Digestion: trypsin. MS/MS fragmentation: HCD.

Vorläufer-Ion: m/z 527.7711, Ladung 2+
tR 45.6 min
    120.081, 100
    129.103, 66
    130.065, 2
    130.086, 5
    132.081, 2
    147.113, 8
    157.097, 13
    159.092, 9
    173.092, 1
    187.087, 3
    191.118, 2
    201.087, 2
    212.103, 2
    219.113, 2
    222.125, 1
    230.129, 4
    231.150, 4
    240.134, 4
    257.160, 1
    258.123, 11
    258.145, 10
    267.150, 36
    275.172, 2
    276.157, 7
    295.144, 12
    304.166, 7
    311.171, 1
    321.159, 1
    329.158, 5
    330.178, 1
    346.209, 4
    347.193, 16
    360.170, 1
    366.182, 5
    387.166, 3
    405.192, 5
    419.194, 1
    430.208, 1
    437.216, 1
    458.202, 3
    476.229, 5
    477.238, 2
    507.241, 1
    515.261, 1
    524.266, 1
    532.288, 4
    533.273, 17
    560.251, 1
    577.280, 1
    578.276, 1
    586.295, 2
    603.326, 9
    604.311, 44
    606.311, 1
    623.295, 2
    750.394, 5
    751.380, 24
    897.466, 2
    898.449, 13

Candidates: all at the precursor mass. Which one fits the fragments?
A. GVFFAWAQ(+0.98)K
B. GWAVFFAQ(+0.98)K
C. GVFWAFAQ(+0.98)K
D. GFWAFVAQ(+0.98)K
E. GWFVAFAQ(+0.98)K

The answer is A. How many b and y ions does each candidate match? 9 for A, 3 for B, 7 for C, 3 for D and 3 for E.

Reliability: 99%
Explained peaks: imm F at 120.081, a2 at 129.103, y1-NH3 at 130.086, y1 at 147.113, b2 at 157.097, imm W at 159.092, internal AQ(+0.98)-CO at 173.092, internal FA-CO at 191.118, internal AQ(+0.98) at 201.087, internal FA at 219.113, internal AW-CO at 230.129, internal AW at 258.123, y2-H2O at 258.145, internal FF-CO at 267.150, y2 at 276.157, internal FF at 295.144, b3 at 304.166, y3 at 347.193, internal FFA at 366.182, internal WAQ(+0.98) at 387.166, internal FAW at 405.192, internal AWAQ(+0.98) at 458.202, internal FAWA at 476.229, y4-H2O at 515.261, y4 at 533.273, y5 at 604.311, y6 at 751.380, y7 at 898.449